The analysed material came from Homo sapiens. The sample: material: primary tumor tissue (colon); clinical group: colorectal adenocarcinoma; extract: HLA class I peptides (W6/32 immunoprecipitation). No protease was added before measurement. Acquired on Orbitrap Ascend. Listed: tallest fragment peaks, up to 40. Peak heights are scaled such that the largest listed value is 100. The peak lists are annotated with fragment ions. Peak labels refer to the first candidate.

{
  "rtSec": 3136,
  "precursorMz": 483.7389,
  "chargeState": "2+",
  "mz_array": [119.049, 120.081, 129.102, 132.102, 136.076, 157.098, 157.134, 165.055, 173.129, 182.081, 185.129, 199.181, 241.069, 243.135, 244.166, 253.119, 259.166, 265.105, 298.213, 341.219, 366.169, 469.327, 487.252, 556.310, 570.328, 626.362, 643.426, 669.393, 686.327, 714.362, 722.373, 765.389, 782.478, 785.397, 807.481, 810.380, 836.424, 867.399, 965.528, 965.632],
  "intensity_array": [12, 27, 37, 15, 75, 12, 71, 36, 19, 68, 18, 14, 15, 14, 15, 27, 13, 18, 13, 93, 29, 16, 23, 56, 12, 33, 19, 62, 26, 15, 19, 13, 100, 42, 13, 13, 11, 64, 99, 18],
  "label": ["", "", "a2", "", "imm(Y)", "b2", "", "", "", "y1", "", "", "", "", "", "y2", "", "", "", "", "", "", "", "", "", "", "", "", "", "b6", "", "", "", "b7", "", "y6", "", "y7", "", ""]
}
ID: VGNKWEAY (good, 95%)
Mods: none
Molecular formula: C45H63N11O13
Precursor mass error: +2.7 ppm
Intensity explained: 27%
Backbone bonds with an ion: 4 of 7
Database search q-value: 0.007
Protein: DNA-directed RNA polymerases I, II, and III subunit RPABC5 (POLR2L, P62875)
Organism: Homo sapiens
Neutral mass: 965.463 Da
Order taken from the database: N3-E6